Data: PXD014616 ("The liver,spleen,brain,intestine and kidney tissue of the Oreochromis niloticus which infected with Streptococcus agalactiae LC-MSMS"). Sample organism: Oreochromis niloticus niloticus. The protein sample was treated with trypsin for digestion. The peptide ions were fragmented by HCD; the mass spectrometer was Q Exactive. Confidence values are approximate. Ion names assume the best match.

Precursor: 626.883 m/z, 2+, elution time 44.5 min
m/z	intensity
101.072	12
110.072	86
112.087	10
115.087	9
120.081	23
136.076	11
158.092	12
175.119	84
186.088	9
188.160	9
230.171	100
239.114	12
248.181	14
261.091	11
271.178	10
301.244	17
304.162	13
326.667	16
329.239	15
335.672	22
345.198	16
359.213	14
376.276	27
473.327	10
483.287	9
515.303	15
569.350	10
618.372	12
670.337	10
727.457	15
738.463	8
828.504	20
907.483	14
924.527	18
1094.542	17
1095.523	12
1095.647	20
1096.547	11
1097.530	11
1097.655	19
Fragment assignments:
y1: 175.119
y6: 738.463
y8: 924.527
b1: 329.239
b3: 515.303
b5: 727.457
b6: 828.504
b7 2+: 483.287
y1-NH3: 158.092
y2-NH3: 271.178
a1: 301.244
prec-NH3 2+: 618.372
int(TH): 239.114
H immonium: 110.072
R-NH3 immonium: 112.087
cleaved tag: 230.171
Peptide matches:
#1 [+229.1629]-VGELVTHIR (99%)
PTMs: a TMT 6/10/11-plex tag on the N-terminus
Share of listed intensity explained: 57%
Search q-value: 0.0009
Protein's organism: Oreochromis niloticus
Neutral mass: 1251.751 Da